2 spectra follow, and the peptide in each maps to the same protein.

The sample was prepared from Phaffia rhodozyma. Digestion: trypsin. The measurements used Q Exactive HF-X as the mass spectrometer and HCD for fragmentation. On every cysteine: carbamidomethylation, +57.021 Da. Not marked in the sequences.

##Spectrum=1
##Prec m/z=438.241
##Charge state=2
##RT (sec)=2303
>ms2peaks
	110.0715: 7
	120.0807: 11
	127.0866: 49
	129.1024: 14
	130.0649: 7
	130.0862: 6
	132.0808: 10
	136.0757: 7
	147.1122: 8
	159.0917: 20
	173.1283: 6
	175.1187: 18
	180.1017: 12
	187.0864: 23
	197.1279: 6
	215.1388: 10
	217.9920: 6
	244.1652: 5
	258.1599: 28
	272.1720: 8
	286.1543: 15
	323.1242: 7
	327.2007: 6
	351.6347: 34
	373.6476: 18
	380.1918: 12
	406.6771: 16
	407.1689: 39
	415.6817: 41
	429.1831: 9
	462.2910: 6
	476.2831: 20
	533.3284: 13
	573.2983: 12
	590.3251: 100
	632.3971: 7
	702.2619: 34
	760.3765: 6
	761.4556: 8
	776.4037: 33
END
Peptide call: VWNSLTR, probability 98%
Annotated peaks:
175.1187,y1
476.2831,y4
590.3251,y5
776.4037,y6
286.1543,b2
573.2983,y5-NH3
380.1918,y6-NH3^2
258.1599,a2
159.0917,Imm-W

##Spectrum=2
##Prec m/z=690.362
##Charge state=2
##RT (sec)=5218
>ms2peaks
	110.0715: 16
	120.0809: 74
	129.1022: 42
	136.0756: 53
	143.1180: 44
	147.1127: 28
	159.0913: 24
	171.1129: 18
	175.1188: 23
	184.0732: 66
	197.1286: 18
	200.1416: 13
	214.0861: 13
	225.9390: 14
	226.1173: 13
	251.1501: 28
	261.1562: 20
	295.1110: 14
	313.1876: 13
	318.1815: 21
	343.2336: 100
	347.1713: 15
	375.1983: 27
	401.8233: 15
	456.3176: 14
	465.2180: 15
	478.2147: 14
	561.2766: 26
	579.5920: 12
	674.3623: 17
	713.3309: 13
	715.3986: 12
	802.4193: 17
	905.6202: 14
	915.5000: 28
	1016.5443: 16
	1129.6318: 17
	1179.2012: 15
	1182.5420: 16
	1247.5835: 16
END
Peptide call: LGFM(ox)LQLWNNK, probability 99%
Annotated peaks:
147.1127,y1
261.1562,y2
375.1983,y3
561.2766,y4
674.3623,y5
802.4193,y6
915.5000,y7
171.1129,b2
318.1815,b3
465.2180,b4
129.1022,y1-H2O
143.1180,a2
120.0809,Imm-F
159.0913,Imm-W

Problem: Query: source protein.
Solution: cysteine--tRNA ligase (A0A0F7SK23).

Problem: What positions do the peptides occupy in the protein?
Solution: VWNSLTR (56-62), LGFMLQLWNNK (495-505).

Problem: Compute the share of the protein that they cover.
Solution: 2% (18 of 816 residues).